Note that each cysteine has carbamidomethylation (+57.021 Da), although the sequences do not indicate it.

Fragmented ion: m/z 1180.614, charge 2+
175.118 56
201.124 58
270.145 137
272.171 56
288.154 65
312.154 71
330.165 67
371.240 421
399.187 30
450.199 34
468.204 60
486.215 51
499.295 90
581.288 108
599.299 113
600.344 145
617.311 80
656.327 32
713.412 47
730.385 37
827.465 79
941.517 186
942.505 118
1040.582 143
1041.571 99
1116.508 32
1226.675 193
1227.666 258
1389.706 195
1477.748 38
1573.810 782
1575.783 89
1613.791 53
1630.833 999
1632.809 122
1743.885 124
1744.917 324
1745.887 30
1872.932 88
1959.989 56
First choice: LSSLSELGPSYWVNNLTQPVR (almost certain, 99%)
Modified residues: none
Share of listed intensity explained: 73%
Bonds covered: 16 of 20
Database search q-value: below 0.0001
Source protein: Polyketide synthase protein (SMACR_07685, A0A8S8ZY07)
Residues: 806-826
Observed mass: 2359.213 Da
Ions assigned:
y1: 175.118
b2: 201.124
b3-H2O: 270.145
b3: 288.154
internal LSE-H2O: 312.154
internal LSE: 330.165
y3: 371.240
y4: 499.295
b6-H2O: 599.299
y5: 600.344
b6: 617.311
b7: 730.385
y7: 827.465
y8: 941.517
y9: 1040.582
y10: 1226.675
y11: 1389.706
y13: 1573.810
y14-NH3: 1613.791
y14: 1630.833
y15: 1743.885
y16: 1872.932
y17: 1959.989

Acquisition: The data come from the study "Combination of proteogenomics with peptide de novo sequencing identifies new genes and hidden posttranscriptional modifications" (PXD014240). Sample organism: Sordaria macrospora. The sample: strain: R19027 (wild type); genotype: wild type; genome: PRJNA391581; material: mycelium; time: 7 days; medium: BMM liquid medium; method: trypsin digestion, pH 8. The peptides result from digestion with trypsin.